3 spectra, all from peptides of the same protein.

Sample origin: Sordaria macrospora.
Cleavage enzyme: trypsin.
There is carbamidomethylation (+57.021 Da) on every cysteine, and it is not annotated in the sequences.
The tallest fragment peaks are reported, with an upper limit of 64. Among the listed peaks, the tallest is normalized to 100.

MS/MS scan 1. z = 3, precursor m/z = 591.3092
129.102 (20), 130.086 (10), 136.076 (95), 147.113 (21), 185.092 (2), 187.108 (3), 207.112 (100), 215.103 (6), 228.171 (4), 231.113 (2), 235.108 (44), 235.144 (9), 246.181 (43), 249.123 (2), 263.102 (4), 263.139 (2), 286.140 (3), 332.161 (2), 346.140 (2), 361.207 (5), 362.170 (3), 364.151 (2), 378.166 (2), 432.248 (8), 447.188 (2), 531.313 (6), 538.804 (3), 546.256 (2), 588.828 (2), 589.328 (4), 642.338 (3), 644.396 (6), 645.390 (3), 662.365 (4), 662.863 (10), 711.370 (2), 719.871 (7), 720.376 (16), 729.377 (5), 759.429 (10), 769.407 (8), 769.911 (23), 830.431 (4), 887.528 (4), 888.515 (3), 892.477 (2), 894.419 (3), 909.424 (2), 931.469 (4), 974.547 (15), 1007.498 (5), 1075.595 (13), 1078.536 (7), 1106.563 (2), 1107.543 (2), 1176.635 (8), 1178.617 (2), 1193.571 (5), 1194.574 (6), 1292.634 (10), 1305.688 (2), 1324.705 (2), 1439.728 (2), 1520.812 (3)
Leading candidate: AYVDFTTSKDLVADVK
Probability: 0.99
Interpreted peaks:
129.102  y1-H2O
130.086  y1-NH3
136.076  imm. Y
147.113  y1
187.108  int VD-CO
207.112  a2
215.103  int VD
228.171  y2-H2O
231.113  int FT-H2O
235.108  b2
235.144  int YV-CO
246.181  y2
249.123  int FT
263.102  int DF
263.139  int YV
286.140  int VAD
346.140  int DFT-H2O
361.207  y3
362.170  int VDF
364.151  int DFT
378.166  int YVD
432.248  y4
531.313  y5
588.828  y11^2
644.396  y6
662.365  y12^2
711.370  y13-NH3^2
719.871  y13^2
759.429  y7
769.407  y14^2
887.528  y8
974.547  y9
1075.595  y10
1176.635  y11
1305.688  y12-H2O

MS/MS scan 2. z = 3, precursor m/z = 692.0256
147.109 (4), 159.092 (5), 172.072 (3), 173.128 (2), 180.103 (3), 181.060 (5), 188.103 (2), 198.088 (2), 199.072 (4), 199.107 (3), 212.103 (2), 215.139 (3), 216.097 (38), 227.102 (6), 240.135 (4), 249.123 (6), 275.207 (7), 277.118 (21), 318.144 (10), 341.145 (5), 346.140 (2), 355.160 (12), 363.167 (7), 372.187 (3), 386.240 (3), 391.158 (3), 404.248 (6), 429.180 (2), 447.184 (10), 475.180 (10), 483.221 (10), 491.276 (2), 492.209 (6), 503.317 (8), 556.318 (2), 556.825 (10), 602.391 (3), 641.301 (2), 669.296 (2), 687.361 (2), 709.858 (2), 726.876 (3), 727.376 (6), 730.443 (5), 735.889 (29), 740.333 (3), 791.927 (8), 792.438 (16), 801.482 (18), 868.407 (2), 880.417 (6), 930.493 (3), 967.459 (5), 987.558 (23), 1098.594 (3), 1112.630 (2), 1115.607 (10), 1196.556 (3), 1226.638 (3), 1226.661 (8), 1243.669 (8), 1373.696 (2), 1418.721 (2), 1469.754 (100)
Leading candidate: TNFEIPEQQWAQVVEKK
Probability: 0.99
Interpreted peaks:
159.092  imm. W
188.103  a2
198.088  b2-H2O
199.072  b2-NH3
199.107  int PE-CO
216.097  b2
227.102  int PE
249.123  int FE-CO
275.207  y2
277.118  int FE
346.140  b3-NH3
355.160  int PEQ
363.167  b3
386.240  y3-H2O
391.158  int NFE
404.248  y3
475.180  b4-NH3
483.221  int PEQQ
492.209  b4
503.317  y4
602.391  y5
669.296  int PEQQW
726.876  y12-NH3^2
730.443  y6
740.333  int PEQQWA
791.927  y13^2
801.482  y7
987.558  y8
1098.594  y9-NH3
1115.607  y9
1226.661  y10-NH3
1243.669  y10
1469.754  y12

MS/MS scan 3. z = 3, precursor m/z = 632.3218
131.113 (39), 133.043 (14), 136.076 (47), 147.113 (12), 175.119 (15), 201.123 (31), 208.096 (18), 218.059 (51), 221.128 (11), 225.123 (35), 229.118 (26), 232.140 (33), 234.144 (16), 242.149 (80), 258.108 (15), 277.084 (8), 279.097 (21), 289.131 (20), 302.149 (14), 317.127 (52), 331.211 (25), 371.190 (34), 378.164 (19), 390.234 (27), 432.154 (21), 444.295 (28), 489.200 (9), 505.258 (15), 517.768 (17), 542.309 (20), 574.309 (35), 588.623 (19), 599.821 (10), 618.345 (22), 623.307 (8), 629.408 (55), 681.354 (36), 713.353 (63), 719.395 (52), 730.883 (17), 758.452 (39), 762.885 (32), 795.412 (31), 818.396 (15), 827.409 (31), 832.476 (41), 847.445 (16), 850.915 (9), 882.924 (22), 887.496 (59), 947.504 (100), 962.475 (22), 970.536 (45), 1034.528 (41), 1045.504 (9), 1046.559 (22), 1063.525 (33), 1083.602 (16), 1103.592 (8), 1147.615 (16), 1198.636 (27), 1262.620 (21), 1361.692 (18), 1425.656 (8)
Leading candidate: LQEVYDLM(+15.99)EEGKIVGR
Probability: 0.99
Interpreted peaks:
136.076  imm. Y
175.119  y1
201.123  int EV-CO
225.123  b2-NH3
229.118  int EV
232.140  y2
242.149  b2
258.108  int QE
277.084  int M(+15.99)E
279.097  int YD
331.211  y3
371.190  b3
378.164  int VYD
444.295  y4
517.768  y9^2
542.309  y10-CH4SO^2
574.309  y10^2
623.307  y11-NH3^2
629.408  y6
681.354  y12-CH4SO^2
713.353  y12^2
758.452  y7
762.885  y13^2
795.412  y14-CH4SO^2
818.396  y14-H2O^2
827.409  y14^2
882.924  y15-NH3^2
887.496  y8
970.536  y9-CH4SO
1034.528  y9
1147.615  y10
1198.636  y11-CH4SO

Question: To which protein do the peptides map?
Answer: alcohol dehydrogenase (SMACR_02442, A0A8S8ZTK0).

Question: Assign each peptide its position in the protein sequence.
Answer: TNFEIPEQQWAQVVEKK (2-18), AYVDFTTSKDLVADVK (221-236), LQEVYDLMEEGKIVGR (331-346).

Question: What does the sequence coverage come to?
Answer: A total of 49 of 353 residues (14%).